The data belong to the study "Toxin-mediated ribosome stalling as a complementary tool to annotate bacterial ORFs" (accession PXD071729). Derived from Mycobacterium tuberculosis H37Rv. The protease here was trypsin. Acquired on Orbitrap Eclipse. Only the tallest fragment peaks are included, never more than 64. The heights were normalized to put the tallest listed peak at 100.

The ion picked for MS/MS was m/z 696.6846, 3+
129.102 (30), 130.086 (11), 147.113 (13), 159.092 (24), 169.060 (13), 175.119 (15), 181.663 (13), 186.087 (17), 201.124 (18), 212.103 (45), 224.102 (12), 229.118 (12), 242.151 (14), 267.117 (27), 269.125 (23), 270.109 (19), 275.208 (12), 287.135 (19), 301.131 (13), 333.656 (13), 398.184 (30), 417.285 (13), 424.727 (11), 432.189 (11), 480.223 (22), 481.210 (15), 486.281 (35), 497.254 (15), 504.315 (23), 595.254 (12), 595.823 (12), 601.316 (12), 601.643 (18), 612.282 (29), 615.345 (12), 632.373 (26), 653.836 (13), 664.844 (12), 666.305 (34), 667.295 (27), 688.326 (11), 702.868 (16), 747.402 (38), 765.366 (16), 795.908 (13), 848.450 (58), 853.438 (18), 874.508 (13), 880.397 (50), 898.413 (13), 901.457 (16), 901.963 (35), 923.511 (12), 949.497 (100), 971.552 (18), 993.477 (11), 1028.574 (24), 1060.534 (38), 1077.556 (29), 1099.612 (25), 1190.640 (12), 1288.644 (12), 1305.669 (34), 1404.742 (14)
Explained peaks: 129.10 is y1-H2O, 130.09 is y1-NH3, 147.11 is y1, 159.09 is imm. W, 169.06 is b2-NH3, 186.09 is b2, 201.12 is internal-DL-CO, 212.10 is internal-PN, 229.12 is internal-DL, 242.15 is internal-LQ, 269.13 is b3-H2O, 270.11 is b3-NH3, 275.21 is y2, 287.14 is b3, 301.13 is internal-NW, 398.18 is internal-PNW, 417.29 is y4, 424.73 is y8++, 480.22 is b5-H2O, 481.21 is b5-NH3, 497.25 is internal-PNWV, 504.32 is y5, 595.82 is y11++, 612.28 is internal-PNWVD, 615.35 is y6-NH3, 632.37 is y6, 666.31 is b6-H2O, 702.87 is y13++, 747.40 is y7, 765.37 is b7-H2O, 795.91 is y14++, 848.45 is y8, 880.40 is b8-H2O, 898.41 is b8, 901.46 is y16++, 949.50 is y9, 993.48 is b9-H2O, 1060.53 is y10-NH3, 1077.56 is y10, 1190.64 is y11, 1288.64 is y12-NH3, 1305.67 is y12, 1404.74 is y13
Assignment: QGTPNWVDLQTTDQSAAKK, almost certain
PTMs: none
Chemical formula: C89H142N26O32
Precursor mass error: +1.7 ppm
Intensity explained: 73%
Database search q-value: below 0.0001